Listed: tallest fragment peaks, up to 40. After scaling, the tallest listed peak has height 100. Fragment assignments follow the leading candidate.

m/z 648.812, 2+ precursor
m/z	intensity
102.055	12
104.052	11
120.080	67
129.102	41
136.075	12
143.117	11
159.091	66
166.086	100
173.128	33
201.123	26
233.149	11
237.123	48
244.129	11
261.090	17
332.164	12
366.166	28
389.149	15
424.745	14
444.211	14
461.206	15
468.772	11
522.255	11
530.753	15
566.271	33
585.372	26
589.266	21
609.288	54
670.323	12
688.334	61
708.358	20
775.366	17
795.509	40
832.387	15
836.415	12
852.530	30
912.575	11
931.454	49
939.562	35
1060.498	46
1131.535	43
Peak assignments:
- y1 +F, 166.086
- y2 +A, 237.123
- y3 +E, 366.166
- y5 +GV, 522.255
- y6 +S, 609.288
- y7 +V, 708.358
- y8 +Q, 836.415
- b2 +SL, 201.123
- b3 +M, 332.164
- b4 +E, 461.206
- b5 +Q, 589.266
- b6 +V, 688.334
- b7 +S, 775.366
- b8 +G, 832.387
- b9 +V, 931.454
- b10 +E, 1060.498
- b11 +A, 1131.535
- b6-H2O, 670.323
- a2, 173.128
- int(VSG), 244.129
- int(ME), 261.090
- int(MEQ), 389.149
- int(EQVS), 444.211
- E immonium, 102.055
- M immonium, 104.052
- F immonium, 120.080
Candidates, best first:
1. SLMEQVSGVEAF (confidence 99%)
Mods: none; Calculated mass: 1295.6068 Da; Matched intensity: 68%; Cleavages seen: 10 of 11; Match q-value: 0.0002; Protein: Insulin receptor substrate 2 (IRS2, Q9Y4H2); Protein positions: 1109-1120

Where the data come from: The sample was sourced from Homo sapiens. Recorded for this sample: run type: fraction series; strain: SK-N-MC expressing HLA-A*02:01; material: cells; health: Ewing sarcoma; treatment: interferon gamma; dose: 100 IU/mL; time: 24 h; extract: HLA class I peptides (bb7.2 immunoprecipitation); fraction: 6. The peptides were measured without protease digestion. For these measurements the instrument was Orbitrap Fusion and fragmentation was done by HCD.